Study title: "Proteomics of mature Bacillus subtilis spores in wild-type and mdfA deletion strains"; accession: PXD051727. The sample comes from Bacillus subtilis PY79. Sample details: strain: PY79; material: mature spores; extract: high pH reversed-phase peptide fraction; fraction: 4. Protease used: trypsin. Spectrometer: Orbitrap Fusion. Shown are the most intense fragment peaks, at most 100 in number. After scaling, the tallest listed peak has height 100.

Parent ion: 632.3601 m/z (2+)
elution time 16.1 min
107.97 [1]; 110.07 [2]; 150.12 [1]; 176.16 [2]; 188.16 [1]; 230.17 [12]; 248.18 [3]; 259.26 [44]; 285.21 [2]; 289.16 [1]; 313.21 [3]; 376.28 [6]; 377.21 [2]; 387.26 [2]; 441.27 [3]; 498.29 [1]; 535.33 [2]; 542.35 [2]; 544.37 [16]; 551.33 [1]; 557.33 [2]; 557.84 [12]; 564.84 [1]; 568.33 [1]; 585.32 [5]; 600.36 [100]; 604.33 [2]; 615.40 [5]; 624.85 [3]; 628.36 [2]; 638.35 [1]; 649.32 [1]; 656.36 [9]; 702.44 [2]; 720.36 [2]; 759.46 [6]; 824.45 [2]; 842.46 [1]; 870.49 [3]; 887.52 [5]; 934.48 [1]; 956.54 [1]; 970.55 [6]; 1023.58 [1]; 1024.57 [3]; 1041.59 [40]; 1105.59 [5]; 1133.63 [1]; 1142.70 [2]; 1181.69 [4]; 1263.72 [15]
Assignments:
  376.28 y1 +K(tmt)
  544.37 y3 +PA
  615.40 y4 +A
  702.44 y5 +S
  759.46 y6 +G
  887.52 y7 +Q
  377.21 b1 +(tmt)-M(ox)
  649.32 b4 +QGS
  720.36 b5 +A
  870.49 y7-NH3
  441.27 b2-CH4SO
  498.29 b3-CH4SO
  585.32 b4-CH4SO
  656.36 b5-CH4SO
  824.45 b7-CH4SO
  600.36 precursor-CH4SO++
  1263.72 precursor
  230.17 whole tag
Interpretation: (tmt)-M(ox)QGSAPAK(tmt) (90%)
Elemental formula: C48[13C]8H96N12[15N]2O16S
Precursor mass error: -0.2 ppm
Explained intensity: 55%
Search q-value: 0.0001
Protein: Methionine--tRNA ligase (metG, P37465)
Precursor neutral mass: 1262.706 Da